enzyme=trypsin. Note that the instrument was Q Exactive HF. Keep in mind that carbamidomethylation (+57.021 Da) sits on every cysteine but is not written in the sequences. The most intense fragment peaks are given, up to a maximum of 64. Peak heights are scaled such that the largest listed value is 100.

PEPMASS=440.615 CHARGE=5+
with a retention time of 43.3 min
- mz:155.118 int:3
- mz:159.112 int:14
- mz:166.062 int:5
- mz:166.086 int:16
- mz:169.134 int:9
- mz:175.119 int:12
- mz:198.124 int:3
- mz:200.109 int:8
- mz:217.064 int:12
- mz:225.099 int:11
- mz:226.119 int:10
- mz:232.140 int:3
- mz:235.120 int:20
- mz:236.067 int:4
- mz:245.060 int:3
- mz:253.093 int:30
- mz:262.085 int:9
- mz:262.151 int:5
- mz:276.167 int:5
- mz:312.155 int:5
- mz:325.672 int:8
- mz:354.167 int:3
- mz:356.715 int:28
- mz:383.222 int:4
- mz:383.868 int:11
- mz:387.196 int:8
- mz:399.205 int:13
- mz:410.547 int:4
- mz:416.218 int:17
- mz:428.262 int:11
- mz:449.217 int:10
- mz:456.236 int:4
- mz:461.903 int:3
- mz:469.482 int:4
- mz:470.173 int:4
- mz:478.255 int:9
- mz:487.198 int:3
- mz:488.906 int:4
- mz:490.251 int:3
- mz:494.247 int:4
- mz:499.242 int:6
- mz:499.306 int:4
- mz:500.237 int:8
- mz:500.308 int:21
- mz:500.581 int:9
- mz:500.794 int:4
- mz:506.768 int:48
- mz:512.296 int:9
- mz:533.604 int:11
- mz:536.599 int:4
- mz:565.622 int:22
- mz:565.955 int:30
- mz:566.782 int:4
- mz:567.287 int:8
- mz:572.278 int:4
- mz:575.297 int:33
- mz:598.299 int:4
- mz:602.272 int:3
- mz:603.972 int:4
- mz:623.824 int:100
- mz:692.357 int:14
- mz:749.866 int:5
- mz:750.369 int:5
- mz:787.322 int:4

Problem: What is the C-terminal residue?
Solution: Residue: arginine (R).

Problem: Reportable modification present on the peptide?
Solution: Yes - oxidation on M4.

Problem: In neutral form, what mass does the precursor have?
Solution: Multiplying (m/z − 1.00728) by 5 gives a neutral mass of 2198.039 Da.

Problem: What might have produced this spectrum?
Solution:
1. GSVM[Oxidation]NPVDHPHGGGEGRAPVGR (0.99)

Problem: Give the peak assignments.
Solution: y1 175.119 | DH-CO internal 225.099 | b3-H2O 226.119 | y2 232.140 | HP internal 235.120 | DH internal 253.093 | M[Oxidation]N internal 262.085 | PVD internal 312.155 | y7(2+) 356.715 | y12(3+) 383.868 | y13(3+) 416.218 | y4 428.262 | PVDH internal 449.217 | y14(3+) 461.903 | y10(2+) 478.255 | b5-H2O 487.198 | y11(2+) 506.768 | y17(3+) 565.622 | y17(3+) isotope 565.955 | y12-NH3(2+) 566.782 | y12(2+) 575.297 | y13(2+) 623.824 | y14(2+) 692.357 | y15(2+) 749.866 | y15(2+) isotope 750.369

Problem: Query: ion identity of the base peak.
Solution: Ion y13(2+) is the peak at m/z 623.824: the last 13 residues (PHGGGEGRAPVGR), charge 2+.